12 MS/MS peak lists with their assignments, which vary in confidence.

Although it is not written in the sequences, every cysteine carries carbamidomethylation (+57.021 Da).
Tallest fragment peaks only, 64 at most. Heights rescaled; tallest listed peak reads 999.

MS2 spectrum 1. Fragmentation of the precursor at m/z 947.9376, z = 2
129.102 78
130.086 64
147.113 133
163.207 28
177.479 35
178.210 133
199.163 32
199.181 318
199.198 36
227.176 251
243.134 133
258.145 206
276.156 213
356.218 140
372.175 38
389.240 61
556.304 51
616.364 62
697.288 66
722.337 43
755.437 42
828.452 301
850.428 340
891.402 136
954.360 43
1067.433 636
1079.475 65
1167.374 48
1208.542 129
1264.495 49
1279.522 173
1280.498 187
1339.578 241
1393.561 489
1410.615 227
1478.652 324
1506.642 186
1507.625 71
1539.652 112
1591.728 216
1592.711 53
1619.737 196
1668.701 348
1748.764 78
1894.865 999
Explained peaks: 147.113: y1 +K; 276.156: y2 +E; 389.240: y3 +I; 616.364: y5 +NL; 828.452: y7 +PD; 1208.542: y10 +E[+21.9819]ND; 1339.578: y11 +M; 1410.615: y12 +A; 1539.652: y13 +E; 1668.701: y14 +E; 891.402: y15^2 +L; 227.176: b2 +IL; 356.218: b3 +E; 556.304: b5 +EA; 1067.433: b9; 1279.522: b11 +PD; 1393.561: b12 +N; 1506.642: b13 +L; 1619.737: b14 +I; 1748.764: b15 +E; 129.102: y1-H2O; 130.086: y1-NH3; 258.145: y2-H2O; 697.288: y12-NH3^2; 199.181: a2; 1478.652: a13; 1591.728: a14; 1894.865: precursor; 243.134: int LE; 372.175: int LEE
Proposed sequence: ILEEAMENDPDNLIEK, carrying a sodium ion in place of a proton (+21.982 Da) at an undetermined site [0.90]

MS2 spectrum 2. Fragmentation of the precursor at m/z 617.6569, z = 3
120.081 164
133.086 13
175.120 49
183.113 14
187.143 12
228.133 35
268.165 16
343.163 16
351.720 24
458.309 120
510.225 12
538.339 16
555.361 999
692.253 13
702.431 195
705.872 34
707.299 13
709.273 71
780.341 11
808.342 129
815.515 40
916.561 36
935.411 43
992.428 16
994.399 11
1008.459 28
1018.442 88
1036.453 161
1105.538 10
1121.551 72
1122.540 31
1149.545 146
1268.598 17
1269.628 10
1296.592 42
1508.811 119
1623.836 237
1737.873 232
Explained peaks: 175.120: y1 +R; 458.309: y4 +GLL; 555.361: y5 +P; 702.431: y6 +F; 351.720: y6^2; 815.515: y7 +L; 916.561: y8 +T; 1508.811: y13; 1623.836: y14 +D; 1737.873: y15 +N; 228.133: b2 +LN; 343.163: b3 +D; 935.411: b8; 1036.453: b9 +T; 1149.545: b10 +L; 538.339: y5-NH3; 1018.442: b9-H2O; 1008.459: a9; 1121.551: a10; 268.165: int PGL; 120.081: immonium F
Proposed sequence: LNDVQDVETLFPGLLR + a sodium ion in place of a proton (+21.982 Da) (site open) [0.90]

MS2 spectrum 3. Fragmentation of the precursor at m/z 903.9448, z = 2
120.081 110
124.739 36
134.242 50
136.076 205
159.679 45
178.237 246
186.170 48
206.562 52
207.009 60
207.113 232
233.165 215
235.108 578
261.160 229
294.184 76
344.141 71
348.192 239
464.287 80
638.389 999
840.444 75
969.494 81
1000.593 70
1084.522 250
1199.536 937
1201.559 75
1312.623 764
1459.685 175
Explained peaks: 638.389: y6; 840.444: y8 +SD; 969.494: y9 +E; 1084.522: y10 +D; 1199.536: y11 +D; 1312.623: y12 +L; 1459.685: y13 +F; 235.108: b2 +YA; 348.192: b3 +L; 207.113: a2; 233.165: int LF-CO; 261.160: int LF; 120.081: immonium F; 136.076: immonium Y
Proposed sequence: YALFLDDESDPLD[-18.0106]ALK [0.85]; or none of these [0.15]
Precursor mass error: +1.5 ppm
Order not fixed by the main ion series: Y1-A2, S9-D10, P11-K16

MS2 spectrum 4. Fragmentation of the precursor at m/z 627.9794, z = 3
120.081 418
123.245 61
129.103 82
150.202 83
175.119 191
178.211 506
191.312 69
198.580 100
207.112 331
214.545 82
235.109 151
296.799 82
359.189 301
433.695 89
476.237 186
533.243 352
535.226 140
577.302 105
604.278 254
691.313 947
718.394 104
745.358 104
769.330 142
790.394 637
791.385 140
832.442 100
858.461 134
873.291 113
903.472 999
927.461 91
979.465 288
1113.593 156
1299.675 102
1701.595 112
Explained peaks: 175.119: y1 +R; 533.243: y4 +GWD; 604.278: y5 +A; 691.313: y6 +S; 790.394: y7 +V; 903.472: y8 +I; 1113.593: y10 +PI; 1299.675: y12 +AN[+0.9840]; 235.109: b2 +FS; 769.330: b7; 433.695: b8^2 +P; 979.465: b9 +I; 207.112: a2; 535.226: int PNHAN[+0.9840]; 120.081: immonium F
Proposed sequence: FSPNHAN[+0.9840]PIIVSAGWDR [0.75]; or FSPN[+0.9840]HANPIIVSAGWDR [0.20]
The peaks do not settle the modification site.

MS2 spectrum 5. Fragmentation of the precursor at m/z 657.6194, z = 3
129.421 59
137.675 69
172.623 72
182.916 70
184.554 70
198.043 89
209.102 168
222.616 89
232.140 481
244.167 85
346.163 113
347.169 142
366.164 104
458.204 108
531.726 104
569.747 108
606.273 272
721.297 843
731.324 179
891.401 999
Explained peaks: 232.140: y2 +GR; 347.169: y3 +N[+0.9840]; 606.273: y5 +MQ; 721.297: y6 +D; 891.401: y8 +GL; 209.102: b2 +AH; 346.163: b3 +H; 731.324: b7; 366.164: b7^2; 458.204: y4-NH3; 531.726: b10-H2O^2
Proposed sequence: AHHAQGETTM[+15.9949]GLDMQN[+0.9840]GR [0.90]
Precursor mass error: -0.3 ppm
Order not fixed by the main ion series: A1-H2, A4-E7, T8-M10, G11-L12, M14-Q15, G17-R18

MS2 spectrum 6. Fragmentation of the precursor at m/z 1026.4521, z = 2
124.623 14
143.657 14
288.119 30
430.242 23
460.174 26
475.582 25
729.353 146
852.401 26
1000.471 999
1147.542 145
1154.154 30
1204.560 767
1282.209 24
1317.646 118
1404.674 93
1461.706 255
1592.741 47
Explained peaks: 430.242: y4; 729.353: y7 +P[+15.9949]GE; 1000.471: y10 +P[+15.9949]GT; 1147.542: y11 +F; 1204.560: y12 +G; 1317.646: y13 +I; 1404.674: y14 +S; 1461.706: y15 +G; 1592.741: y16 +M; 288.119: int TGE
Proposed sequence: GDTGEMGSIGFP[+15.9949]GTP[+15.9949]GETGPR [0.40]; or none of these [0.60]

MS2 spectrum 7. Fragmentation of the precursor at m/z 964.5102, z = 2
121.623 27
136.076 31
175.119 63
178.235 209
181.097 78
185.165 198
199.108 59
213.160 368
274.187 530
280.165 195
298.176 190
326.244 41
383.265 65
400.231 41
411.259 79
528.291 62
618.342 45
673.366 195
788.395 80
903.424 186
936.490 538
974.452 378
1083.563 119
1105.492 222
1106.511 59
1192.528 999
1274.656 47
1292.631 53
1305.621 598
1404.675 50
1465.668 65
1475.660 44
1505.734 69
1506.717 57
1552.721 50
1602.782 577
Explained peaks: 175.119: y1 +R; 274.187: y2 +V; 673.366: y6; 788.395: y7 +D; 903.424: y8 +D; 974.452: y9 +A; 1105.492: y10 +M; 1192.528: y11 +S; 1305.621: y12 +L; 1404.675: y13 +V; 1505.734: y14 +T; 1602.782: y15 +P; 213.160: b2 +VL; 326.244: b3 +L; 185.165: a2; 181.097: int PT-H2O; 199.108: int PT; 280.165: int PTV-H2O; 298.176: int PTV; 411.259: int LPTV
Proposed sequence: VLLPTVLSMADDNVAN[+0.9840]VR [0.95]
Precursor mass error: -1.4 ppm
Order not fixed by the main ion series: V1-L2, N13-N16

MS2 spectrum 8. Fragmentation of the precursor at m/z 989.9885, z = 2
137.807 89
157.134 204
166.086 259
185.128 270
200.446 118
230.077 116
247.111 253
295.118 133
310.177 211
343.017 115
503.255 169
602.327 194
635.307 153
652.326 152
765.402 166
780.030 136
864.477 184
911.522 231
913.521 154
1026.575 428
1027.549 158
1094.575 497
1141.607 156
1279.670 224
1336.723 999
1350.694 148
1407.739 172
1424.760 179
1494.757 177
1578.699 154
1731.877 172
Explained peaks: 310.177: y2 +YK; 652.326: y5 +NN[+0.9840]I; 765.402: y6 +I; 864.477: y7 +V; 1094.575: y9 +TE; 1279.670: y11 +NA; 1350.694: y12 +A; 1407.739: y13 +G; 1494.757: y14 +S; 185.128: b2 +AL; 635.307: y5-NH3; 157.134: a2
Proposed sequence: ALADNSGANATEVINN[+0.9840]IYK [0.55]; or ALADNSGANATEVIN[+0.9840]NIYK [0.40]
The peaks do not settle the modification site.

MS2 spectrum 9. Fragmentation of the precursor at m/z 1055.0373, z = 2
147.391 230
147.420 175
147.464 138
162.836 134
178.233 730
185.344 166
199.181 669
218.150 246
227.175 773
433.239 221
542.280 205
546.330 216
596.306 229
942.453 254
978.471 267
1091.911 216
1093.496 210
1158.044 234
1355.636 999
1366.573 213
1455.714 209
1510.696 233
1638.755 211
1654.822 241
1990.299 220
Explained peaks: 218.150: y2 +AK; 433.239: y4 +SQ; 546.330: y5 +L; 1355.636: y13; 227.175: b2 +LI; 978.471: b9; 1093.496: b10 +D; 199.181: a2
Proposed sequence: LIVEEAVSDDNSVVALSQAK plus a sodium ion in place of a proton (+21.982 Da), site not determined [0.40]; or none of these [0.60]

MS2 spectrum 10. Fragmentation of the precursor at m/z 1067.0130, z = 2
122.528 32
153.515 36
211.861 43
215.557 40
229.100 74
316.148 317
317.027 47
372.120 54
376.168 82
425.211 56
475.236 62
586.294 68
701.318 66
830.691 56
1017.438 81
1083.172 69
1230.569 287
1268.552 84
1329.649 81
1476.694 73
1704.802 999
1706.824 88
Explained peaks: 586.294: y5; 701.318: y6 +D; 1230.569: y11; 1329.649: y12 +V; 1476.694: y13 +F; 1704.802: y15 +PM; 316.148: b3 +SDL; 229.100: int PM; 376.168: int PMF; 475.236: int PMFV
Proposed sequence: SDLIPMFVTLAEDDQD[-18.0106]SVR [0.20]; or SDLIPMFVTLAEDDQDS[-18.0106]VR [0.10]; or none of these [0.70]
The peaks do not settle the modification site.

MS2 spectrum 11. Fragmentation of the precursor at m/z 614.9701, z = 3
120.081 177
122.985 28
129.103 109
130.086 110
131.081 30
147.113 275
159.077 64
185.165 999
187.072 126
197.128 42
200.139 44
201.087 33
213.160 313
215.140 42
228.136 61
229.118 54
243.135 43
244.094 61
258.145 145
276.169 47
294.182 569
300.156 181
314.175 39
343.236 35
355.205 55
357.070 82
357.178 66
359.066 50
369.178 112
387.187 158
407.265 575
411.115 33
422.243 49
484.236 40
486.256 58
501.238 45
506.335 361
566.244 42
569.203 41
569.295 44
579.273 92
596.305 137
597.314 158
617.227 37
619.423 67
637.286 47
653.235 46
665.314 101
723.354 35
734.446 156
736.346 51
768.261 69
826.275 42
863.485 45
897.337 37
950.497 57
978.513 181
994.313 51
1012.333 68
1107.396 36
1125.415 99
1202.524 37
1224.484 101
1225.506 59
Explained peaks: 147.113: y1 +K; 294.182: y2 +F; 407.265: y3 +L; 506.335: y4 +V; 619.423: y5 +I; 734.446: y6 +D; 863.485: y7 +E; 978.513: y8 +D; 213.160: b2 +VI; 665.314: b6; 736.346: b7 +A; 1224.484: b11; 129.103: y1-H2O; 130.086: y1-NH3; 276.169: y2-H2O; 185.165: a2; 201.087: int EA; 215.140: int LE-CO; 229.118: int DI; 243.135: int LE; 120.081: immonium F
Proposed sequence: VIGELEAEDEDIVLFK and an aluminium ion in place of three protons (+23.958 Da), position not fixed by the fragments [0.90]

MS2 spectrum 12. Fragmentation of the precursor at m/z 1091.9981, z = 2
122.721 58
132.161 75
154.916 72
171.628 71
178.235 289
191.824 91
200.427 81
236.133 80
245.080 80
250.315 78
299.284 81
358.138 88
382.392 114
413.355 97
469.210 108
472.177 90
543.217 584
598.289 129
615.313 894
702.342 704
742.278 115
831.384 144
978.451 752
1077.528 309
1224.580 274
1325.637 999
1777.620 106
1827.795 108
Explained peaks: 615.313: y5; 702.342: y6 +S; 831.384: y7 +E; 978.451: y8 +F; 1077.528: y9 +V; 1224.580: y10 +F; 1325.637: y11 +T; 358.138: b3 +[+43.0058]-AQD; 472.177: b4 +N; 543.217: b5 +A; 598.289: y5-NH3; 742.278: b7-NH3
Proposed sequence: [+43.0058]-AQDNADTVTFVFESPNQEK [0.90]
Precursor mass error: +0.1 ppm
Order not fixed by the main ion series: A1-D3, D6-V8, P15-K19

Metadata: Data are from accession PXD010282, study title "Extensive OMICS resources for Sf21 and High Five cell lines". Organisms in this study: Spodoptera frugiperda and Trichoplusia ni. Proteins were cut into peptides with trypsin. Peaks come from MaxQuant's processed lists, in which most multiply charged fragments are given as 1+.